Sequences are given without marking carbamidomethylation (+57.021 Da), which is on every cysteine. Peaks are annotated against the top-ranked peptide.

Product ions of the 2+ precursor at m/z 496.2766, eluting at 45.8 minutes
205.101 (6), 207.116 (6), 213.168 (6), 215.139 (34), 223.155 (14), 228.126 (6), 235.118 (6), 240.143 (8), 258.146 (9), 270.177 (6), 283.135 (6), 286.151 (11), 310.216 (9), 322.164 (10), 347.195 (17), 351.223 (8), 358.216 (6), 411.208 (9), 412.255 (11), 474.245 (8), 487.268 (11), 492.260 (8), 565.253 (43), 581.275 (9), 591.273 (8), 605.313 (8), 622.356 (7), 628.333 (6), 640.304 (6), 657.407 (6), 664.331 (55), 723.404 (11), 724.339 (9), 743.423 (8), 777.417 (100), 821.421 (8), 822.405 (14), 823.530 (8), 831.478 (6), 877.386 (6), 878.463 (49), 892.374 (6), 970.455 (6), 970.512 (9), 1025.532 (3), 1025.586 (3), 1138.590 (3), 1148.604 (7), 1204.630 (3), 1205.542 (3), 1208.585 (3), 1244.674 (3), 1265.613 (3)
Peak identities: 215.139 = b2, 258.146 = y2-H2O, 283.135 = y5 2+, 310.216 = b3-H2O, 347.195 = y3, 487.268 = precursor-H2O 2+, 664.331 = y6, 777.417 = y7, 878.463 = y8
Candidates, best first:
- ITIVSMAEK (99%)
Modified residues: none | Elemental formula: C43H78N10O14S | Theoretical neutral mass: 990.5420 Da | Error: -3.3 ppm | Intensity explained: 46% | Neutral mass: 990.539 Da

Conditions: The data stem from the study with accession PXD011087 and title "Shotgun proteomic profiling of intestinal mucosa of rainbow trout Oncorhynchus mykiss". The sample under study is from Oncorhynchus mykiss. Sample details: material: posterior intestinal mucosa; treatment: mock exposure (sterile tryptic soya broth); time: 3 days post exposure; extract: FASP tryptic digest. The protease used was trypsin. The peptides were measured on TripleTOF 5600.